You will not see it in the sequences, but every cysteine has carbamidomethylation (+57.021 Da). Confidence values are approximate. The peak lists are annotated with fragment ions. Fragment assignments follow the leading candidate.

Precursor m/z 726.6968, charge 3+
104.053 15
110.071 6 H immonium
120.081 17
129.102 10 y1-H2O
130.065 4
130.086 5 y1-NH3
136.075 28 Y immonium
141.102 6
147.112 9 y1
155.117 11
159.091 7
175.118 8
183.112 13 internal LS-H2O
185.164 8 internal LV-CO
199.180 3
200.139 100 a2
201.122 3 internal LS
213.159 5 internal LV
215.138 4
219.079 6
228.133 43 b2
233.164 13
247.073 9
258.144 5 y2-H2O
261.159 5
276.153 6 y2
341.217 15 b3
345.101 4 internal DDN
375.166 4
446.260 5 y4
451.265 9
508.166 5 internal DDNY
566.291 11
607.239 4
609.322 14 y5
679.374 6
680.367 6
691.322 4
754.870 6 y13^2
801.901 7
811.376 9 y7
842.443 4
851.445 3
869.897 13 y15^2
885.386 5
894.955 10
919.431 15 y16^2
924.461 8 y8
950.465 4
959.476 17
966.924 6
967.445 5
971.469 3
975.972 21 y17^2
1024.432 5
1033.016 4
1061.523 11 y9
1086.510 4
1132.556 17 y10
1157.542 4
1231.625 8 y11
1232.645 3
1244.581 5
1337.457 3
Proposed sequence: NILVDDNYVAHLSDYGLEK (confidence 99%)
PTMs: none; Chemical formula: C97H148N24O33; Theoretical neutral mass: 2177.0641 Da; Precursor error: +2.1 ppm; Bond coverage: 13 of 18; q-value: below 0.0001; Precursor neutral mass: 2177.069 Da; Residues whose order the peaks leave open: N1-I2, N7-Y8, S13-D14, G16-L17

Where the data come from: The material is from Marchantia polymorpha. Conditions of this sample: run type: fraction series; material: thallus with rhizoids; pooled conditions: Tak-1, Tak-2, Mpfer-1, Mpmri-1; extract: strong cation exchange fractionation; fraction: SCX fraction 8. Digestion of the proteins employed trypsin. Acquisition: HCD on Q Exactive Plus.